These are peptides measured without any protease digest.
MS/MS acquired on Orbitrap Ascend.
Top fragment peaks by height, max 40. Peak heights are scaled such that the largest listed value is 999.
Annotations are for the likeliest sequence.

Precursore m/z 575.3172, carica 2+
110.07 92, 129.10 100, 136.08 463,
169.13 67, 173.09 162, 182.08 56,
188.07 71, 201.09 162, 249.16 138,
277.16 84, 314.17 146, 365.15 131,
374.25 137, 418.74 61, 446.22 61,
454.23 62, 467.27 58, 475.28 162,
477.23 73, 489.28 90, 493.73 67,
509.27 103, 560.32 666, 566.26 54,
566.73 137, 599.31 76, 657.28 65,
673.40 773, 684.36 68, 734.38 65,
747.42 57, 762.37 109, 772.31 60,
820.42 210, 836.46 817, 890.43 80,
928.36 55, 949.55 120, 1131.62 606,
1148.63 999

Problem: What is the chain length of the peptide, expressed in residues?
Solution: The peptide is 10 residues long.

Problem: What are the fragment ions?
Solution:
- 136.08: imm Y
- 173.09: a(2)
- 201.09: b(2)
- 249.16: internal-LY-28
- 277.16: internal-LY
- 314.17: b(3)
- 374.25: y(3)
- 418.74: y(7)^2
- 475.28: y(8)^2
- 477.23: b(4)
- 489.28: y(4)
- 560.32: y(5)
- 673.40: y(6)
- 836.46: y(7)
- 949.55: y(8)

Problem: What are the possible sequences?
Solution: EALYIADRKA
Reliability: 99%

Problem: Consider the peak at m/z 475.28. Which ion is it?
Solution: m/z 475.28: y(8)^2, the last 8 residues (LYIADRKA), charge 2+.

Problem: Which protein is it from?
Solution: SNW domain-containing protein 1 (SNW1, Q13573), residues 289 to 298.